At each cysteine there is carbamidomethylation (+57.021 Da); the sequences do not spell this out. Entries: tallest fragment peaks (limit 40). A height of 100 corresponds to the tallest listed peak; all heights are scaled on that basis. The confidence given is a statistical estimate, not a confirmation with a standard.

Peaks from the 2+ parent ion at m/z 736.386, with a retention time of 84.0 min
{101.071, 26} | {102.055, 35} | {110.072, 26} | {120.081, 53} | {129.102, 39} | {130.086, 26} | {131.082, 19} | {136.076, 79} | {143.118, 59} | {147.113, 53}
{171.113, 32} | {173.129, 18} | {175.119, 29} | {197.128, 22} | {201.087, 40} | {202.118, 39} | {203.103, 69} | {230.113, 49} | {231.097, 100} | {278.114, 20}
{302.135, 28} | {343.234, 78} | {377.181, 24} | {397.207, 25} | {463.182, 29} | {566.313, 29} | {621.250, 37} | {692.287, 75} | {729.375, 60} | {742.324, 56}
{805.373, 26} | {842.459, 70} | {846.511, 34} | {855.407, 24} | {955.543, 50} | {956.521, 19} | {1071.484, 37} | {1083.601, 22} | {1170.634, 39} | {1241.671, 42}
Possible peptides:
1) TEASQLLYFLMR: high
Molecular formula: C67H106N16O19S
Explained intensity: 47%
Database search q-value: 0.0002
Observed mass: 1470.757 Da
Fragment matches:
b2: 231.097
Y immonium: 136.076
y6: 842.459
a2: 203.103
y5: 729.375
F immonium: 120.081
y7: 955.543
y10: 1241.671
int EA: 201.087
y9: 1170.634
E immonium: 102.055
y4: 566.313
y1: 175.119
b3: 302.135
Q immonium: 101.071
y8: 1083.601

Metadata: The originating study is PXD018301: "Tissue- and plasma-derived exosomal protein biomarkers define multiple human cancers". Species in the dataset: Homo sapiens and Mus musculus. The study profiles the proteome of exosomes and exomeres from cancer cell lines, tissue explants, plasma and other bodily fluids to find pan-exosome markers and cancer-specific exosomal protein biomarkers. Conditions of this sample: strain: 4T1 (breast cancer cell line); material: exosomes from cell culture supernatant; extract: sequential ultracentrifugation, tryptic digest. The enzyme used for digestion was trypsin. MS2 fragmentation method: HCD.